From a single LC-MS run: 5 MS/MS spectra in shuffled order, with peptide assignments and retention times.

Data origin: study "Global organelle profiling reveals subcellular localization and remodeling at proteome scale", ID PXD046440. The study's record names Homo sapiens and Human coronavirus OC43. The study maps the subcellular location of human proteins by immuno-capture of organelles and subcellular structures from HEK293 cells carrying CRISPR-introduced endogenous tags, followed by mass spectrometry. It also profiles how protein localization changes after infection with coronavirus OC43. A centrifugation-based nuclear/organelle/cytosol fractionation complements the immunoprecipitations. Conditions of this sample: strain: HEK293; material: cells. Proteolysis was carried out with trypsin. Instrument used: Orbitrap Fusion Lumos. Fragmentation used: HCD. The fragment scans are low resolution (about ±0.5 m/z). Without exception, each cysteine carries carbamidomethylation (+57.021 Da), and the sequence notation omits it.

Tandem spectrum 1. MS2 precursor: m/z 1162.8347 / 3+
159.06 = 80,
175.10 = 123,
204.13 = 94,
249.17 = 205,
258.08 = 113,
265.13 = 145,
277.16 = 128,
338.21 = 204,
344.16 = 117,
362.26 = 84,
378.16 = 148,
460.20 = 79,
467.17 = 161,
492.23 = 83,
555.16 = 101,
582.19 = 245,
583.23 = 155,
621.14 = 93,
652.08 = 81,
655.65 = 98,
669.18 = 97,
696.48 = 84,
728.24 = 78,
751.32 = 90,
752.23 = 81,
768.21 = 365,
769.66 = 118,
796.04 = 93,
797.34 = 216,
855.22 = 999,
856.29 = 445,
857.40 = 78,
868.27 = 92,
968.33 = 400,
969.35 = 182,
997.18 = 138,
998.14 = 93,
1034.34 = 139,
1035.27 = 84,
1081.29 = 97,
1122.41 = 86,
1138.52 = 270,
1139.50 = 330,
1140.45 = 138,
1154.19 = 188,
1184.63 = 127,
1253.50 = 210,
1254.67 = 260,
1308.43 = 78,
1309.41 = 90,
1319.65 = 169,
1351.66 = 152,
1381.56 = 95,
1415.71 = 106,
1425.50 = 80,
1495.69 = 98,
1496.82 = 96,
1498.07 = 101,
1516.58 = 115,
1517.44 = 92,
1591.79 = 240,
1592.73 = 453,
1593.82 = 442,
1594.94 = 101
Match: YIYDNVENQWQEFDM(ox)NQDGLISWDEYR
Confidence: near certain
Peak assignments:
- imm W, 159.06
- y1, 175.10
- a2, 249.17
- b2, 277.16
- y2, 338.21
- y3, 467.17
- b4, 555.16
- y4, 582.19
- b5, 669.18
- b6-NH3 or y5-NH3, 751.32
- y5 or b6, 768.21
- y6, 855.22
- y6 13C, 856.29
- y7, 968.33
- y7 13C, 969.35
- y8 or y17²⁺, 1081.29
- b9-NH3, 1122.41
- y9, 1138.52
- b9, 1139.50
- b9 13C, 1140.45
- y10, 1253.50
- b10-NH3, 1308.43
- y11, 1381.56
- a11, 1425.50
- y12, 1495.69
- y12 13C, 1496.82
RT (min): 64.8

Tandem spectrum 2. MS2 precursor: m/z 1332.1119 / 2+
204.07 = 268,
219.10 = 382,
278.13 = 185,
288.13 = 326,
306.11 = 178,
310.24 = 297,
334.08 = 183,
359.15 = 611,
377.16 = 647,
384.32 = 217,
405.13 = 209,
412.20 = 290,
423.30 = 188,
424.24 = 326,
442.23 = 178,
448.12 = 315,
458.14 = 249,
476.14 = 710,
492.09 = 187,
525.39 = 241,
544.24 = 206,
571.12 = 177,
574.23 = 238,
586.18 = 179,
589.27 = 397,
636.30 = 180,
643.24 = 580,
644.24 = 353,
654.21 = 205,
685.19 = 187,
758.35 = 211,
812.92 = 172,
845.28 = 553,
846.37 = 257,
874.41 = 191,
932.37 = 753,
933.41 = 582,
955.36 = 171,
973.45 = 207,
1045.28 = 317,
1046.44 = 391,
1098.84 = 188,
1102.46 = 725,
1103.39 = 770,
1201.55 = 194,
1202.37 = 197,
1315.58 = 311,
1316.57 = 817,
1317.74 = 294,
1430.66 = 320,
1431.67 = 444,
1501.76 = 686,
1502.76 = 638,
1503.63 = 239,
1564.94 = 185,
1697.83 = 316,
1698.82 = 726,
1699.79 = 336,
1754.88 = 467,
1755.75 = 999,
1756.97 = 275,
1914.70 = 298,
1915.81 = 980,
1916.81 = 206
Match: AM(ox)SAVLCCGPVADNVGLSSDGYLYK
Confidence: near certain
Peak assignments:
- b2, 219.10
- a3, 278.13
- b3-H2O, 288.13
- b3, 306.11
- y2, 310.24
- b4-H2O, 359.15
- b4, 377.16
- y3-H2O, 405.13
- y3, 423.30
- b5-H2O, 458.14
- b5, 476.14
- b6-H2O, 571.12
- y4, 586.18
- b6, 589.27
- y5, 643.24
- y6, 758.35
- y7, 845.28
- y7 13C, 846.37
- y8, 932.37
- y10, 1102.46
- y11, 1201.55
- y12, 1315.58
- y13, 1430.66
- y14, 1501.76
- y14 13C, 1502.76
- y16, 1697.83
- y17, 1754.88
RT (min): 50.9

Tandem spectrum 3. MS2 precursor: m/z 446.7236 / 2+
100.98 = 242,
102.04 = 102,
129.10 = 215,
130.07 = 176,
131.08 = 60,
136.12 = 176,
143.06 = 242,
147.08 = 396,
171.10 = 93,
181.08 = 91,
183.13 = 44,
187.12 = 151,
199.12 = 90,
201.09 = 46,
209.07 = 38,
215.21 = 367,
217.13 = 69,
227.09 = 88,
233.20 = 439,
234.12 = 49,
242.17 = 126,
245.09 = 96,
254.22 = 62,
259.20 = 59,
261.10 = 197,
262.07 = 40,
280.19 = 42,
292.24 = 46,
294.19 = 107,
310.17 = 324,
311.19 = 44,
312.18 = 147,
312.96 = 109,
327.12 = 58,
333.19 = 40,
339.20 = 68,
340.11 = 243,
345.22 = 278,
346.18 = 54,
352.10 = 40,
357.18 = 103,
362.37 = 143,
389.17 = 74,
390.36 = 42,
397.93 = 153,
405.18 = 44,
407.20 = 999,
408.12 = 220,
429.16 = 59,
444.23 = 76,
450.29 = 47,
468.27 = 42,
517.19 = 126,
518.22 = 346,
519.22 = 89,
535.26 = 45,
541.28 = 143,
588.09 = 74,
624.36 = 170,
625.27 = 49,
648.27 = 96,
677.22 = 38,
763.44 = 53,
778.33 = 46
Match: EDLQPYK
Confidence: near certain
Peak assignments:
- y1-H2O, 129.10
- imm Y, 136.12
- y1, 147.08
- a2, 217.13
- b2-H2O, 227.09
- b2, 245.09
- y2-H2O, 292.24
- y2, 310.17
- b3-H2O, 340.11
- y3-H2O, 389.17
- y3, 407.20
- y3 13C, 408.12
- b4-H2O, 468.27
- y4-NH3, 518.22
- y4-NH3 13C, 519.22
- y4, 535.26
- y5, 648.27
- y6, 763.44
RT (min): 15.8

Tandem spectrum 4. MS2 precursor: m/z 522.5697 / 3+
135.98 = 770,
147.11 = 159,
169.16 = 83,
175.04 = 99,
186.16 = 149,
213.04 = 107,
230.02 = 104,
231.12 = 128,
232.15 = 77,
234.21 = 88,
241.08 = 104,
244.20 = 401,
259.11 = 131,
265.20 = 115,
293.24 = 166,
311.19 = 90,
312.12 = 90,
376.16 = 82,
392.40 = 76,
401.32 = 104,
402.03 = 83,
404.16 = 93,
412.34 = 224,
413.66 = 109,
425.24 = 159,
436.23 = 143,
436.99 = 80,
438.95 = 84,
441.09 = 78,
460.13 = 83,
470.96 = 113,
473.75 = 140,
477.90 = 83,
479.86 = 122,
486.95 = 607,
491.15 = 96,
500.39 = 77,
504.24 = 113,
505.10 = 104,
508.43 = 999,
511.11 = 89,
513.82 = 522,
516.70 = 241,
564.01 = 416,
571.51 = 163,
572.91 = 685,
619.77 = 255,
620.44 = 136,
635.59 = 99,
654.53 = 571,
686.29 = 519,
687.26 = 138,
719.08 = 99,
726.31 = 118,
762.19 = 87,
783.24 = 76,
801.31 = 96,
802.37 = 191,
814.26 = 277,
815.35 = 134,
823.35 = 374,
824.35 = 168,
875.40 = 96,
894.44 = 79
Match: EEYEGSGKPESEPK
Confidence: near certain
Peak assignments:
- imm Y, 135.98
- y1, 147.11
- b2-H2O, 241.08
- y2, 244.20
- b2, 259.11
- b3-H2O, 404.16
- y8²⁺, 436.23
- b8²⁺, 441.09
- y4, 460.13
- y9²⁺ or y13³⁺, 479.86
- y10²⁺, 508.43
- precursor-H2O³⁺, 516.70
- y11²⁺, 572.91
- y12²⁺, 654.53
- y6, 686.29
- y6 13C, 687.26
- y13²⁺, 719.08
- y7, 814.26
- y7 13C, 815.35
RT (min): 8.3

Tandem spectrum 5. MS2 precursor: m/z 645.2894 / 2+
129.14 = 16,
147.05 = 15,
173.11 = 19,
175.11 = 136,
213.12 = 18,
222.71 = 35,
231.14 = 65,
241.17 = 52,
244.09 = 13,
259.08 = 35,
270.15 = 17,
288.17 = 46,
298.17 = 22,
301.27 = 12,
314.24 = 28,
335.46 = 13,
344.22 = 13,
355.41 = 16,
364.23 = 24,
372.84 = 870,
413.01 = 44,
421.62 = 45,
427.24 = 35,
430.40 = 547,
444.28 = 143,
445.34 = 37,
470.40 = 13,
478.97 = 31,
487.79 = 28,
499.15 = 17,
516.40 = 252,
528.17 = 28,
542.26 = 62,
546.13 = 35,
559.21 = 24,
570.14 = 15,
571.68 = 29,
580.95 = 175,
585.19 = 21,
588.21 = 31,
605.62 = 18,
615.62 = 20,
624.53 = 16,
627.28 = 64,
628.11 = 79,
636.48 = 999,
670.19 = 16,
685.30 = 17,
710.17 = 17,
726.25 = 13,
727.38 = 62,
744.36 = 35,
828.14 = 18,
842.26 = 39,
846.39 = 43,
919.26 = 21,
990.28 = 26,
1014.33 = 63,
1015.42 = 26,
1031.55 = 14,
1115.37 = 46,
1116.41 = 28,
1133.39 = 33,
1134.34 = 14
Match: EEGDDGQDLRR
Confidence: near certain
Peak assignments:
- y1, 175.11
- a2, 231.14
- b2-H2O, 241.17
- b2, 259.08
- a3, 288.17
- b3-H2O, 298.17
- y2-NH3, 314.24
- y6²⁺, 372.84
- y3-NH3, 427.24
- y7²⁺, 430.40
- y3, 444.28
- y3 13C, 445.34
- y8²⁺, 487.79
- y9²⁺, 516.40
- b5-H2O, 528.17
- y4-NH3, 542.26
- b5, 546.13
- y4, 559.21
- y10²⁺, 580.95
- b6-H2O, 585.19
- precursor-H2O²⁺, 636.48
- y6-NH3, 727.38
- y6, 744.36
- b8, 846.39
- b10, 1115.37
- b10 13C, 1116.41
RT (min): 7.2